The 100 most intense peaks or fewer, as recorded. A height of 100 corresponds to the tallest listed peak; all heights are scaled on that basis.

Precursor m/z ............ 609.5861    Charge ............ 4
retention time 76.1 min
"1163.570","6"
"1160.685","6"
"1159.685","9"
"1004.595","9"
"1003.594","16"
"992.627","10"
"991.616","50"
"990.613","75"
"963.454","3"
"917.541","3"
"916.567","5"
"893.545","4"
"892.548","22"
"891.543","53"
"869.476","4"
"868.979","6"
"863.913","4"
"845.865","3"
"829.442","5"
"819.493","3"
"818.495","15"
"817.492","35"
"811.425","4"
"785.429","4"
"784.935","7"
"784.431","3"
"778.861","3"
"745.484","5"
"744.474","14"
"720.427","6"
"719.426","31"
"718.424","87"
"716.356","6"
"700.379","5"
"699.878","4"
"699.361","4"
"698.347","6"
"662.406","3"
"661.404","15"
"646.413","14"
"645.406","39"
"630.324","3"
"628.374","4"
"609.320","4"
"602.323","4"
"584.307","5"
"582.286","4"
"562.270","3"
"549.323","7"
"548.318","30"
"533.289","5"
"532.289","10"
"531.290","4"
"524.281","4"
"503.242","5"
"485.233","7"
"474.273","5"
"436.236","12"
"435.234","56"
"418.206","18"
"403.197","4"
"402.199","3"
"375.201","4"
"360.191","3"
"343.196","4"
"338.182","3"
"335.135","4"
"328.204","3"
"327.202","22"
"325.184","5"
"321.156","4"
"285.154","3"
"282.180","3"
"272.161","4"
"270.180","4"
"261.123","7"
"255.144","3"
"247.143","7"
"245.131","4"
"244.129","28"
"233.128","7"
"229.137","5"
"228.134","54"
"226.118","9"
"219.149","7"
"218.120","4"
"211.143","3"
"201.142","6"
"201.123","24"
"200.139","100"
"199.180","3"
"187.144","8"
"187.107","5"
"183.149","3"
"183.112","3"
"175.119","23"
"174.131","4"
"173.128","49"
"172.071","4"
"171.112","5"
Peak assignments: 175.12 y1; 338.18 y2; 435.23 y3; 218.12 y3(2+); 548.32 y4; 661.40 y5; 718.42 y6; 817.49 y7; 916.57 y8; 1003.59 y9; 1159.69 y11; 201.12 b2; 272.16 b3; 503.24 b6; 716.36 b9; 829.44 b10; 1163.57 b13; 321.16 y2-NH3; 418.21 y3-NH3; 531.29 y4-NH3; 628.37 y12-NH3(2+); 183.11 b2-H2O; 485.23 b6-H2O; 584.31 b7-H2O; 698.35 b9-H2O; 811.43 b10-H2O; 173.13 a2; 171.11 internal-VA; 172.07 internal-NG; 183.15 internal-IP-CO; 187.11 internal-VS; 211.14 internal-IP; 226.12 internal-SGV-H2O; 228.13 internal-GGL; 233.13 internal-PY-CO; 244.13 internal-SGV; 261.12 internal-PY; 270.18 internal-IGV; 285.15 internal-NGI; 327.20 internal-VGGL; 335.14 internal-YNG; 343.20 internal-GVSV; 174.13 a2 iso1; 229.14 internal-GGL iso1; 245.13 internal-SGV iso1; 328.20 internal-VGGL iso1; 436.24 y3 iso1; 549.32 y4 iso1; 662.41 y5 iso1; 719.43 y6 iso1; 720.43 y6 iso2; 818.50 y7 iso1; 819.49 y7 iso2; 1004.60 y9 iso1; 1160.69 y11 iso1
Candidates:
  TVASSGVGGLYNGIGVSVVGIIPYR: almost certain
Modified residues: none | Chemical formula: C110H179N29O33 | Precursor mass error: -2.8 ppm | Share of listed intensity explained: 57% | Bond coverage: 16 of 24 | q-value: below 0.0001 | From protein: ADP/ATP translocase (PTTT1_LOCUS19544, A0A8J9X2W8) | Observed mass: 2434.315 Da

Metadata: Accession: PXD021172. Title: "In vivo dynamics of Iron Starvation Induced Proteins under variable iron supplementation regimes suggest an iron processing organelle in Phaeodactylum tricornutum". Organism(s): Phaeodactylum tricornutum. Sample details: material: cells. The enzyme used for digestion was trypsin. Mass spectrometer used: Q Exactive Plus.